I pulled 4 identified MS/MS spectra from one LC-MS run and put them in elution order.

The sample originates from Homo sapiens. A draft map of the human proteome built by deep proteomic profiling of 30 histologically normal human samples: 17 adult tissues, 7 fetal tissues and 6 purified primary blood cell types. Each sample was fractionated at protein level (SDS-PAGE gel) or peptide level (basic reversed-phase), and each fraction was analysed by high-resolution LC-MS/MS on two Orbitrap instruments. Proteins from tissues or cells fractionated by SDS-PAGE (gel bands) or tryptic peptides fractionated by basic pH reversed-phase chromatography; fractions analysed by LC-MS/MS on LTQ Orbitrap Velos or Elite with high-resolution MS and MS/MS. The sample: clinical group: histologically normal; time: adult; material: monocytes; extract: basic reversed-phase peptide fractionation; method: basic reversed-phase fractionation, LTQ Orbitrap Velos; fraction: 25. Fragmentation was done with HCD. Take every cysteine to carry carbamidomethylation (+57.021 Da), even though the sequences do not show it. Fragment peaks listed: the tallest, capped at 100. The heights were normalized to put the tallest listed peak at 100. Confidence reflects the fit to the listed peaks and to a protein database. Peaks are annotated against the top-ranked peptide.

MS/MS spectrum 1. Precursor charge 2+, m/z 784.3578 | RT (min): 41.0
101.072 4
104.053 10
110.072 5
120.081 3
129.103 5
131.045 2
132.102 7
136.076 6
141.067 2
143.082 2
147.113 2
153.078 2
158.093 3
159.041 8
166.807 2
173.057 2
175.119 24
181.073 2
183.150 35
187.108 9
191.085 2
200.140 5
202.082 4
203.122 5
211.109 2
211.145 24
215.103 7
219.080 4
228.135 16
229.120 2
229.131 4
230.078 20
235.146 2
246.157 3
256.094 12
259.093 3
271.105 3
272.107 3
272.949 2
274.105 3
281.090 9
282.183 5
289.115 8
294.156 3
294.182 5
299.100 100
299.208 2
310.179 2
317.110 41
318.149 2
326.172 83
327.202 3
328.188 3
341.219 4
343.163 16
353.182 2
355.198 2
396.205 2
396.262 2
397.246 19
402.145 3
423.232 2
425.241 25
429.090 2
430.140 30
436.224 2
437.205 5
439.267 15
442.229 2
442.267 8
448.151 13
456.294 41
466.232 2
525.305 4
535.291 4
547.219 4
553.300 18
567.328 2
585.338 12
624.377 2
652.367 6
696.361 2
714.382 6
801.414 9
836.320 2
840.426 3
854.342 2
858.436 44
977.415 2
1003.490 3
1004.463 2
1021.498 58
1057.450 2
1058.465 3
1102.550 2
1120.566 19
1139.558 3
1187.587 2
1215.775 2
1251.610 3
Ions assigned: 175.119 -> y1; 246.157 -> y2; 456.294 -> y4; 585.338 -> y5; 714.382 -> y6; 801.414 -> y7; 858.436 -> y8; 1021.498 -> y9; 1120.566 -> y10; 1251.610 -> y11; 159.041 -> b1; 230.078 -> b2; 317.110 -> b3; 448.151 -> b4; 547.219 -> b5; 854.342 -> b8; 158.093 -> y1-17; 229.131 -> y2-17; 439.267 -> y4-17; 567.328 -> y5-18; 840.426 -> y8-18; 1003.490 -> y9-18; 1004.463 -> y9-17; 1102.550 -> y10-18; 299.100 -> b3-18; 430.140 -> b4-18; 836.320 -> b8-18; 131.045 -> a1; 202.082 -> a2; 289.115 -> a3; 183.150 -> int PL-28; 191.085 -> int SM-28; 211.145 -> int PL; 219.080 -> int SM; 256.094 -> int GSE-18; 259.093 -> int EE; 274.105 -> int GSE; 282.183 -> int PLA; 318.149 -> int SMV; 104.053 -> immonium M; 136.076 -> immonium Y
Sequence: [Carbamyl]-DASMVYGSEEPLAR, probability 0.99
PTMs: carbamylation on the N-terminus | Calculated monoisotopic mass: 1566.6984 Da | Source protein: Myeloperoxidase (MPO, P05164)

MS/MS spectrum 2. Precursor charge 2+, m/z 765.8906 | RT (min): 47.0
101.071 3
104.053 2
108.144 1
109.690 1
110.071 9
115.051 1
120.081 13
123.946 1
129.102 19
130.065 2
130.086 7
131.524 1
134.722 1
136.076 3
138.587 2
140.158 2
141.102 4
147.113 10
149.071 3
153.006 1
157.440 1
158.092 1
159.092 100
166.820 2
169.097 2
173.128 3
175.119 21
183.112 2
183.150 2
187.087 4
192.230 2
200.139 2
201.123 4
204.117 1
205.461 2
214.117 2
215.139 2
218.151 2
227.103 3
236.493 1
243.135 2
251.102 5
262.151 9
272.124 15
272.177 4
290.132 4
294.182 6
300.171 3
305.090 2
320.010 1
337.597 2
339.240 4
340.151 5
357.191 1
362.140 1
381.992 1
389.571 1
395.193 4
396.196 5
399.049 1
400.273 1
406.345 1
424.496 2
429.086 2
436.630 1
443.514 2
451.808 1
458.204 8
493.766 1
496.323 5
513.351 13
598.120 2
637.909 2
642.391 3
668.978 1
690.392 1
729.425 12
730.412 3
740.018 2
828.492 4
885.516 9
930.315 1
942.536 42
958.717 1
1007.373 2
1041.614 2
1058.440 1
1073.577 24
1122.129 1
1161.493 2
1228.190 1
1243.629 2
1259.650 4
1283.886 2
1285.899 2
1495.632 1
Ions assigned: 175.119 -> y1; 513.351 -> y4; 642.391 -> y5; 729.425 -> y6; 828.492 -> y7; 885.516 -> y8; 942.536 -> y9; 1073.577 -> y10; 1259.650 -> y11; 272.124 -> b2; 458.204 -> b3; 158.092 -> y1-17; 496.323 -> y4-17; 115.051 -> int GG; 214.117 -> int GGV; 227.103 -> int EP; 272.177 -> int IW-28; 300.171 -> int IW; 339.240 -> int PLK; 104.053 -> immonium M; 159.092 -> immonium W
Sequence: [Carbamyl]-DIWMGGVSEPLKR, probability 0.99
PTMs: carbamylation on the N-terminus | Calculated monoisotopic mass: 1529.7660 Da | Source protein: Myeloperoxidase (MPO, P05164)

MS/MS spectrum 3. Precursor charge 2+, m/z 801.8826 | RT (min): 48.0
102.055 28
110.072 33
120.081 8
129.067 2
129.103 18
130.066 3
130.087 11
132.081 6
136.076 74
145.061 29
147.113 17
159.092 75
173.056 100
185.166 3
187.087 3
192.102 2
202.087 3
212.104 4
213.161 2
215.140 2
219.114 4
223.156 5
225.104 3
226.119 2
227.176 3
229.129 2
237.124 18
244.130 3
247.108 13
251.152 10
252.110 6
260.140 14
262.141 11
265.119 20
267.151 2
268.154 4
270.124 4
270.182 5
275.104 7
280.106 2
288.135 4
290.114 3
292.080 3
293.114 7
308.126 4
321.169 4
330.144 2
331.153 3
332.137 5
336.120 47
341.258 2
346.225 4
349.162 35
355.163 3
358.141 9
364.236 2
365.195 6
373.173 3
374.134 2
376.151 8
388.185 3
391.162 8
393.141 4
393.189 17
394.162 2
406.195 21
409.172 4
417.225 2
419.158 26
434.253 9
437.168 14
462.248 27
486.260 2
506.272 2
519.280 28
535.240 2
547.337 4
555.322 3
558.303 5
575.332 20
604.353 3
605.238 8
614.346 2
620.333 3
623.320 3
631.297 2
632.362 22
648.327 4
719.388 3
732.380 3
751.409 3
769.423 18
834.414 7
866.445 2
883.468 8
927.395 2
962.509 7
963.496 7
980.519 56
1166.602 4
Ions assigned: 147.113 -> y1; 262.141 -> y2; 406.195 -> y4; 519.280 -> y5; 632.362 -> y6; 769.423 -> y7; 883.468 -> y8; 980.519 -> y9; 1166.602 -> y10; 173.056 -> b1; 336.120 -> b2; 437.168 -> b3; 129.103 -> y1-18; 130.087 -> y1-17; 244.130 -> y2-18; 388.185 -> y4-18; 751.409 -> y7-18; 866.445 -> y8-17; 962.509 -> y9-18; 963.496 -> y9-17; 419.158 -> b3-18; 605.238 -> b4-18; 145.061 -> a1; 308.126 -> a2; 409.172 -> a3; 212.104 -> int PN; 223.156 -> int HL-28; 227.176 -> int LL; 237.124 -> int YT-28; 247.108 -> int YT-18; 251.152 -> int HL; 252.110 -> int NH; 260.140 -> int TW-28; 265.119 -> int YT; 270.124 -> int TW-18; 288.135 -> int TW; 349.162 -> int PNH; 364.236 -> int HLL; 365.195 -> int NHL; 373.173 -> int LGSD; 462.248 -> int PNHL; 535.240 -> int WPNH; 575.332 -> int PNHLL; 102.055 -> immonium E; 110.072 -> immonium H; 136.076 -> immonium Y; 159.092 -> immonium W
Sequence: [Carbamyl]-EYTWPNHLLGSDK, probability 0.99
PTMs: carbamylation on the N-terminus | Calculated monoisotopic mass: 1601.7474 Da | Source protein: Unconventional myosin-Ig (MYO1G, B0I1T2)

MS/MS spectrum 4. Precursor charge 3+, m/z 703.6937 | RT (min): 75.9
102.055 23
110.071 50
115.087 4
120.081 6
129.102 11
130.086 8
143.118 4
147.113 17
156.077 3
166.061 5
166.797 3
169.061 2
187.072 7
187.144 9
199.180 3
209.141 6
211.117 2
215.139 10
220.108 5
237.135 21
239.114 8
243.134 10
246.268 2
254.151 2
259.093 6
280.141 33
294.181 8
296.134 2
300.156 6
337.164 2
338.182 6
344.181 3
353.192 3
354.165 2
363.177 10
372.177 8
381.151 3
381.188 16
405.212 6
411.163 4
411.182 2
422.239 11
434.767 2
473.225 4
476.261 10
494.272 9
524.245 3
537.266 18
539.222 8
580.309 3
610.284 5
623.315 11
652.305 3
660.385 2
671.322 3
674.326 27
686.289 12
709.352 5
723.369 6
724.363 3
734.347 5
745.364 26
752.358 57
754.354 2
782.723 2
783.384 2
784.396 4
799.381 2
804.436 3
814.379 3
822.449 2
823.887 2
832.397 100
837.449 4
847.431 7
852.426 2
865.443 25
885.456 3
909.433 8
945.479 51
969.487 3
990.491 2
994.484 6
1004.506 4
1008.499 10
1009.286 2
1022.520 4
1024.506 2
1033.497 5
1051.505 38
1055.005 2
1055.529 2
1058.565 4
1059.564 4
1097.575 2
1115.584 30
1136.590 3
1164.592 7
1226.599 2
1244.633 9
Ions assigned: 147.113 -> y1; 294.181 -> y2; 422.239 -> y3; 537.266 -> y4; 674.326 -> y5; 745.364 -> y6; 832.397 -> y7; 945.479 -> y8; 1058.565 -> y9; 1115.584 -> y10; 1244.633 -> y11; 280.141 -> b2; 381.188 -> b3; 494.272 -> b4; 623.315 -> b5; 752.358 -> b6; 865.443 -> b7; 994.484 -> b8; 1051.505 -> b9; 1164.592 -> b10; 129.102 -> y1-18; 130.086 -> y1-17; 405.212 -> y3-17; 814.379 -> y7-18; 1097.575 -> y10-18; 363.177 -> b3-18; 476.261 -> b4-18; 734.347 -> b6-18; 847.431 -> b7-18; 1033.497 -> b9-18; 115.087 -> a1; 353.192 -> a3; 724.363 -> a6; 837.449 -> a7; 1136.590 -> a10; 169.061 -> int EG-18; 187.072 -> int EG; 187.144 -> int TI-28; 211.117 -> int HT-28; 215.139 -> int TI; 239.114 -> int HT; 243.134 -> int IE; 259.093 -> int EE; 296.134 -> int SAH; 300.156 -> int IEG; 344.181 -> int TIE; 354.165 -> int IEE-18; 372.177 -> int IEE; 381.151 -> int HDQ; 411.163 -> int SAHD; 473.225 -> int TIEE; 102.055 -> immonium E; 110.071 -> immonium H; 120.081 -> immonium F; 1059.564 -> y9 isotope
Sequence: [Carbamyl]-VHTIEEIEGLISAHDQFK, probability 0.99
PTMs: carbamylation on the N-terminus | Calculated monoisotopic mass: 2108.0538 Da | Source protein: Alpha-actinin-4 (ACTN4, O43707)